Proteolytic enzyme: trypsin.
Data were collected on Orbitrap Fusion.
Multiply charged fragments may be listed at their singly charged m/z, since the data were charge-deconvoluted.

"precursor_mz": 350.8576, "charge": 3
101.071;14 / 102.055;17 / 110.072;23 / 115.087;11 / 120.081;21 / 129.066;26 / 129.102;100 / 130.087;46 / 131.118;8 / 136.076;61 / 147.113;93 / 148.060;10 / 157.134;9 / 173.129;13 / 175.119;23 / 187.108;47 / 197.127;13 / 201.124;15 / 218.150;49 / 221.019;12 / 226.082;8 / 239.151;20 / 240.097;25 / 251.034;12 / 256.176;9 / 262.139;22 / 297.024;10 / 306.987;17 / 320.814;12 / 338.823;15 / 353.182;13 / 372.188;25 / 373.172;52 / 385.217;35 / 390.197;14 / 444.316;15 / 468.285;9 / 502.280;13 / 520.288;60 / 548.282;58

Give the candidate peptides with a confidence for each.
VREYLQDK
Probability: 99%

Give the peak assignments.
y1 = 147.11; y2 = 262.14; y3 = 390.20; b2 = 256.18; b3 = 385.22; b4 = 548.28; y1-H2O = 129.10; y1-NH3 = 130.09; y3-H2O = 372.19; y3-NH3 = 373.17; b2-NH3 = 239.15; b2-NH3++ = 120.08; a4 = 520.29; immonium Q = 101.07; immonium E = 102.06; immonium Y = 136.08

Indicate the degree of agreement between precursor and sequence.
Taking 350.8575 as the calculated m/z, the error equals +0.4 ppm.